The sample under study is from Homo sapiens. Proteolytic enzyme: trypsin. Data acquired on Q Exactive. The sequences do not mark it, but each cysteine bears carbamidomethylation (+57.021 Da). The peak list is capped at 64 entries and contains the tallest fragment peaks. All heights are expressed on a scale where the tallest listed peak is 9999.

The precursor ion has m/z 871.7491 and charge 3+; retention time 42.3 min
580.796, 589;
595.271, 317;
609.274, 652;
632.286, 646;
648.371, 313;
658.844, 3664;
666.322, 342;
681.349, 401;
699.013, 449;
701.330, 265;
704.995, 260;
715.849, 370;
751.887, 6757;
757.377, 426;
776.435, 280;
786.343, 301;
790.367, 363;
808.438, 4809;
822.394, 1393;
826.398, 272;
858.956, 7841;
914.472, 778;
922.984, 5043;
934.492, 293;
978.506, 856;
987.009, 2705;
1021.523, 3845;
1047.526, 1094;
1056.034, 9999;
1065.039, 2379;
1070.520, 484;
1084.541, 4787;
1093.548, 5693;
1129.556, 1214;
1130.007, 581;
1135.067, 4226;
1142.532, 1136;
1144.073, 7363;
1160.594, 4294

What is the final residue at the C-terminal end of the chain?
R (arginine).

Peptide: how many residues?
Residue count: 23.

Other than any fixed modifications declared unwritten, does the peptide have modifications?
Yes, modified as follows: phosphorylation on S6.

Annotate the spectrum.
y(11)++ 580.796
y(6) 648.371
y(12)++ 658.844
y(13)++ 751.887
y(7) 776.435
y(14)++ 808.438
y(15)++ 858.956
y(16)-NH3++ 914.472
y(16)++ 922.984
y(9) 934.492
y(17)-NH3++ 978.506
y(17)++ 987.009
y(18)-H3PO4++ 1021.523
y(19)-H3PO4++ 1065.039
y(18)++ 1070.520
y(20)-H3PO4++ 1093.548
y(20)++ 1142.532
y(21)-H3PO4++ 1144.073
y(11) 1160.594

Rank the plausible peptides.
EVTGSS[+79.9663]QQTLWRPEGTQSTATLR 0.95